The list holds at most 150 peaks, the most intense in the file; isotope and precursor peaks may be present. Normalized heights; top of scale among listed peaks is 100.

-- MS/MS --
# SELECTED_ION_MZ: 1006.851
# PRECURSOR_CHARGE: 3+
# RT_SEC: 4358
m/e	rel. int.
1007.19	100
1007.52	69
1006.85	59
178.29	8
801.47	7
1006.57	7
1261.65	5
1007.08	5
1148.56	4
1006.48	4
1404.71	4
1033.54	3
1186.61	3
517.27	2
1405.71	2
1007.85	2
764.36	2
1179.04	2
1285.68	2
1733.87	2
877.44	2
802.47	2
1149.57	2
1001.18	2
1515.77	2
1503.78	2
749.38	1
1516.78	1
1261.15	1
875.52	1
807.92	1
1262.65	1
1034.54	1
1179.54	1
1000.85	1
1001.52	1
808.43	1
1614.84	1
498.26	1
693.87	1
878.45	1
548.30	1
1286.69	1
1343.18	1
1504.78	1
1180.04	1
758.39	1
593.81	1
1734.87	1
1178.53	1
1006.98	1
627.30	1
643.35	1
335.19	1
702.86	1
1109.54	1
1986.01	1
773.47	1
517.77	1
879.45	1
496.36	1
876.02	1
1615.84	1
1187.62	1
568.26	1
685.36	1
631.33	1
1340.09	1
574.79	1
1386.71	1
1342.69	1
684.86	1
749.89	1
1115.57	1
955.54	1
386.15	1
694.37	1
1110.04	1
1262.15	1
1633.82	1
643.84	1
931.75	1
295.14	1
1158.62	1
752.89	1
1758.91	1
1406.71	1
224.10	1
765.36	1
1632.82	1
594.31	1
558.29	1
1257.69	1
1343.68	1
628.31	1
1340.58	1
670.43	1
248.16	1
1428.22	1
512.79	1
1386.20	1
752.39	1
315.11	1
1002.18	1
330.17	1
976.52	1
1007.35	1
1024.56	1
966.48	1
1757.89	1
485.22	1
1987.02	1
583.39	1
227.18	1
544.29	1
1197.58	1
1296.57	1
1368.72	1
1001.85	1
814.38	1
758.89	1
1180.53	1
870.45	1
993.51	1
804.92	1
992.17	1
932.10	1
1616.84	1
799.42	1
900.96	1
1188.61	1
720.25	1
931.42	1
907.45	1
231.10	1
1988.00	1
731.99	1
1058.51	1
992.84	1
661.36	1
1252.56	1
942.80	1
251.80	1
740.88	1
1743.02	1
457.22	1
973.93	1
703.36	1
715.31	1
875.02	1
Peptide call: RILLSSMPGC(+57.02)AVTEVE(+14.02)IDGVLHEYSTK - very likely, 90%
Modified residues: carbamidomethylation on C10 and methylation on E16; Calculated mass: 3017.5202 Da; Cleavages seen: 21 of 26; From protein: DNA-directed RNA polymerase subunit alpha (rpoA, P0A7Z6); Protein's organism: Escherichia coli; Residues whose order the peaks leave open: R1-L4, P8-G9, T26-K27
Ion assignments:
227.18,IL internal
231.10,TE internal
248.16,y2
315.11,PGC(+57.02) internal
330.17,VTE internal
335.19,y3
386.15,PGC(+57.02)A internal
485.22,PGC(+57.02)AV internal
496.36,b4
498.26,y4
517.27,y9^2
517.77,y9^2 13C
558.29,b10^2
574.79,y10^2
583.39,b5
593.81,b11^2
594.31,b11^2 13C
627.30,y5
628.31,y5 13C
631.33,y11^2
643.35,b12^2
643.84,b12^2 13C
670.43,b6
684.86,b13-18^2
685.36,b13-18^2 13C
693.87,b13^2
694.37,b13^2 13C
702.86,y12^2
703.36,y12^2 13C
749.38,b14-18^2
749.89,b14-18^2 13C
752.39,y13^2
752.89,y13^2 13C
758.39,b14^2
758.89,b14^2 13C
764.36,y6
765.36,y6 13C
773.47,a7
801.47,b7
802.47,b7 13C
807.92,b15^2
808.43,b15^2 13C
870.45,b16-18^2
877.44,y7
878.45,y7 13C
879.45,y7 13C2
955.54,b9
976.52,y8
993.51,b18^2
1000.85,p-18^3
1001.18,p-18^3 13C
1001.52,p-18^3 13C2
1001.85,p-18^3 13C3
1006.85,p^3
1007.19,p^3 13C
1007.52,p^3 13C2
1007.85,p^3 13C3
1033.54,y9
1034.54,y9 13C
1109.54,y20^2
1110.04,y20^2 13C
1115.57,b10
1148.56,y10
1149.57,y10 13C
1158.62,a11
1186.61,b11
1187.62,b11 13C
1188.61,b11 13C2
1257.69,a12
1261.15,b23^2
1261.65,y11
1262.65,y11 13C
1285.68,b12
1286.69,b12 13C
1342.69,b24^2
1343.18,b24^2 13C
1343.68,b24^2 13C2
1368.72,b13-18
1386.20,b25^2
1386.71,b25^2 13C
1404.71,y12
1405.71,y12 13C
1406.71,y12 13C2
1428.22,b26-17^2
1503.78,y13
1504.78,y13 13C
1515.77,b14
1516.78,b14 13C
1614.84,b15
1615.84,b15 13C
1616.84,b15 13C2
1632.82,y14
1633.82,y14 13C
1733.87,y15
1734.87,y15 13C
1757.89,b16
1758.91,b16 13C
1986.01,b18
1987.02,b18 13C
1988.00,b18 13C2

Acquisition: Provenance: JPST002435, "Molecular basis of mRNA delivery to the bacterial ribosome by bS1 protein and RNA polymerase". Organism of origin: Escherichia coli. Whole-cell cross-linking of E. coli, RpoB pull-down, digestion, peptide size-exclusion chromatography fractionation; LC-MS/MS on Orbitrap Fusion Lumos. Experimental condition: fraction: peptide SEC fraction 7. Proteins were cut into peptides with trypsin. Spectra from Orbitrap Fusion Lumos, fragmentation method HCD.